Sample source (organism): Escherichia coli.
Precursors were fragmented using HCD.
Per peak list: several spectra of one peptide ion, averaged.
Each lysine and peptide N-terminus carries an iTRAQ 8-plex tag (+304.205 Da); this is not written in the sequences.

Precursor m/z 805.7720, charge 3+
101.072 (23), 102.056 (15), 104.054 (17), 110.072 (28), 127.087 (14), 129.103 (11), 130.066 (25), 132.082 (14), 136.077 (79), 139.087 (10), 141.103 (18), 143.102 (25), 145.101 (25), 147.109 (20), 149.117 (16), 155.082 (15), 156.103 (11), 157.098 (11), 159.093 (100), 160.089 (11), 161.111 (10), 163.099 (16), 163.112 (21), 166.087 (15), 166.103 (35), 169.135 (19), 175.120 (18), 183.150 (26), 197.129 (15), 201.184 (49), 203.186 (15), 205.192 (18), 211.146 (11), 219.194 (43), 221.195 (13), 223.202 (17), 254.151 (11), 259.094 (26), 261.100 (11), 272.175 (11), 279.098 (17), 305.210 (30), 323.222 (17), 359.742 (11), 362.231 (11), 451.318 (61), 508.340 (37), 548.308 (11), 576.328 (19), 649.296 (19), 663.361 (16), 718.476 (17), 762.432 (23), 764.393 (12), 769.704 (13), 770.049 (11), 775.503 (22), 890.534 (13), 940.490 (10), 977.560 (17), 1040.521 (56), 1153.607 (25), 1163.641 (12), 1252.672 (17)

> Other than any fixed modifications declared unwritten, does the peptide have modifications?
None.

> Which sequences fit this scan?
GVDSVYDLVWSDGPLGK
Est. probability: 99%

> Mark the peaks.
451.318 (y1), 508.340 (y2), 718.476 (y4), 359.742 (y4²⁺), 775.503 (y5), 890.534 (y6), 977.560 (y7), 1163.641 (y8), 362.231 (b1), 576.328 (b3), 663.361 (b4), 762.432 (b5), 1040.521 (b7), 1153.607 (b8), 1252.672 (b9), 136.077 (immonium Y), 159.093 (immonium W), 305.210 (whole tag)

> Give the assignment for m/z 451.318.
That peak, m/z 451.318, is y1: the last residue (K), charge 1+.

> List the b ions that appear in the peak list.
b1, b3, b4, b5, b7, b8 and b9.